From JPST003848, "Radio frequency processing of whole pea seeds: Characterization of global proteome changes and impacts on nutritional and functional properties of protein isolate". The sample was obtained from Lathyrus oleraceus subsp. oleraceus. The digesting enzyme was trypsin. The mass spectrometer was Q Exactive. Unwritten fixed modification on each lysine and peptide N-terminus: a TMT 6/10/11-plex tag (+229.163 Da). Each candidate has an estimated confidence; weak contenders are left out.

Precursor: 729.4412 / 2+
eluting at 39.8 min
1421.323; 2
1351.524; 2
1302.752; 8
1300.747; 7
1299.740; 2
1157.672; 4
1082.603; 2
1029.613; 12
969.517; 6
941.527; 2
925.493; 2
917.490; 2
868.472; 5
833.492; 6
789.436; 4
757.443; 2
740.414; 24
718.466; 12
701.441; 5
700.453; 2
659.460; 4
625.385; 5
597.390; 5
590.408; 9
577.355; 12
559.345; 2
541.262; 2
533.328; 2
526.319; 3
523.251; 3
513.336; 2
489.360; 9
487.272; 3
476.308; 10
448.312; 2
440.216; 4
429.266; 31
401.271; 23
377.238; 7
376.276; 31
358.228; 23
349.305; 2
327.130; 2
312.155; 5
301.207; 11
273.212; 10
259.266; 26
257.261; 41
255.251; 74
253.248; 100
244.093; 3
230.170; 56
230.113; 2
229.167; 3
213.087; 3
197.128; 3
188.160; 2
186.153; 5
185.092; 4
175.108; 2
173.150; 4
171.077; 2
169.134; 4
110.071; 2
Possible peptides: {"AGAPVDQTIK": "99%"}
Chemical formula: C59[13C]8H114N14[15N]2O19; Precursor mass error: +1.6 ppm; Cleavages seen: 9 of 9; Protein match: 6-phosphogluconate dehydrogenase, decarboxylating (KIW84_035858, A0A9D4Y793); Protein's organism: Pisum sativum
Peak annotations:
y1 +K: 376.28
y2 +I: 489.36
y3 +T: 590.41
y4 +Q: 718.47
y5 +D: 833.49
y7 +PV: 1029.61
y9 +GA: 1157.67
b1 +A: 301.21
b2 +G: 358.23
b3 +A: 429.27
b4 +P: 526.32
b5 +V: 625.39
b6 +D: 740.41
b7 +Q: 868.47
b8 +T: 969.52
b9 +I: 1082.60
y4-H2O: 700.45
y4-NH3: 701.44
a1: 273.21
a3: 401.27
a5: 597.39
a8: 941.53
internal PVD: 312.16
internal PVDQ: 440.22
internal PVDQT: 541.26
intact tag: 230.17